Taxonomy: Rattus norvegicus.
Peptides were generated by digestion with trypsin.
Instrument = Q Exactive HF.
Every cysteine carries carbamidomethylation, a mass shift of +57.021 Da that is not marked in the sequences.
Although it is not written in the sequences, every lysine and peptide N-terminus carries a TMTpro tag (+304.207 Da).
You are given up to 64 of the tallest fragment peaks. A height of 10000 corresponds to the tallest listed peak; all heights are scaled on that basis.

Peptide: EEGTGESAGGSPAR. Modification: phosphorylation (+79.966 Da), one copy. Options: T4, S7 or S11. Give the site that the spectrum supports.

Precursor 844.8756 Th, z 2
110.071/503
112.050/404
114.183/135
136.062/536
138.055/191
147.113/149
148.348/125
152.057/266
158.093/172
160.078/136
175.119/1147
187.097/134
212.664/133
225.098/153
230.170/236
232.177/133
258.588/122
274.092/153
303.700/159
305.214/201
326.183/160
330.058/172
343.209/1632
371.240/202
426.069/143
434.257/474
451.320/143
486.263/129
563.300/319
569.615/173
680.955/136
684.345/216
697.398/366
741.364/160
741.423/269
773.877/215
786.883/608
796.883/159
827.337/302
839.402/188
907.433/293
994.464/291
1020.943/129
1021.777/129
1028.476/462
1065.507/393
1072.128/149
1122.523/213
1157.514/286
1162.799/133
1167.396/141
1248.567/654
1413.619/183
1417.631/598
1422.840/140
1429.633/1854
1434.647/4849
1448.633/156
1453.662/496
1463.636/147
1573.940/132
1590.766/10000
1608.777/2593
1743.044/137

b7 at 994.464, b8 at 1065.507 and b9 at 1122.523: consistent with S11, not with S7. Compatible with b6 at 907.433, b7 at 994.464 and b8 at 1065.507: S11. Not compatible: T4. Localized to S11: EEGTGESAGGS[+79.9663]PAR.

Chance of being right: 0.99
What each peak is: y3 = 343.209, y1 = 175.119, b11-H3PO4 = 1248.567, b1 = 434.257, y12-H3PO4 = 1028.476, b8 = 1065.507, b2 = 563.300, b6 = 907.433, b7 = 994.464, y13-H3PO4 = 1157.514, y8-H3PO4 = 684.345, b9 = 1122.523, tag ion = 305.214, y1-NH3 = 158.093, y3-NH3 = 326.183